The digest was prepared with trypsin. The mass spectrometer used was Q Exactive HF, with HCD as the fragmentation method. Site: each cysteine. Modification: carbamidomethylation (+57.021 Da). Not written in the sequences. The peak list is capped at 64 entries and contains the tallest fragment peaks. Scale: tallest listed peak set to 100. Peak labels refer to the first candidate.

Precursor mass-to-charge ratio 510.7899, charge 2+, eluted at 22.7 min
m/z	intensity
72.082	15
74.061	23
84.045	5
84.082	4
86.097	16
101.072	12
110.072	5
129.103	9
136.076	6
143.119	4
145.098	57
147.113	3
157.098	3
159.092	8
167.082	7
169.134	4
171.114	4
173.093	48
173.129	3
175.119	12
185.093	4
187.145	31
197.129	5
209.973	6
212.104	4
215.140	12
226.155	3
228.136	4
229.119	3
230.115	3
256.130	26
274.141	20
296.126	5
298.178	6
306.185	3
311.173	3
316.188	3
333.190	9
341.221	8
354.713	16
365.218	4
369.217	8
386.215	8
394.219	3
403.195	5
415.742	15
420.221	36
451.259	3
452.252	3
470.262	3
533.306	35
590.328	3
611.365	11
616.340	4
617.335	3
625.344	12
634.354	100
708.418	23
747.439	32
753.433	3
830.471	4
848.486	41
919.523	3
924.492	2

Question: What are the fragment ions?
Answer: 634.354 = y6; 145.098 = a2; 173.093 = b2; 848.486 = y8; 420.221 = y4; 533.306 = y5; 747.439 = y7; 187.145 = int TL-CO; 256.130 = b3-H2O; 74.061 = a1; 274.141 = b3; 86.097 = imm L/I; 415.742 = y8-H2O++; 215.140 = int TL; 175.119 = y1; 333.190 = y3; 369.217 = b4-H2O; 298.178 = int TLT-H2O; 197.129 = int TL-H2O; 403.195 = y4-NH3; 830.471 = y8-H2O; 365.218 = y7-H2O++; 616.340 = y6-H2O; 919.523 = y9; 451.259 = y9-H2O++; 316.188 = int TLT; 470.262 = b5-H2O

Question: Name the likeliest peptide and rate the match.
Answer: TATLTISGTR
Confidence: very strong, 99%
Lower-ranked matches: nothing close

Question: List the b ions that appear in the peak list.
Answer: b2 and b3.

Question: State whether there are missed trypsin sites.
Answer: There are none.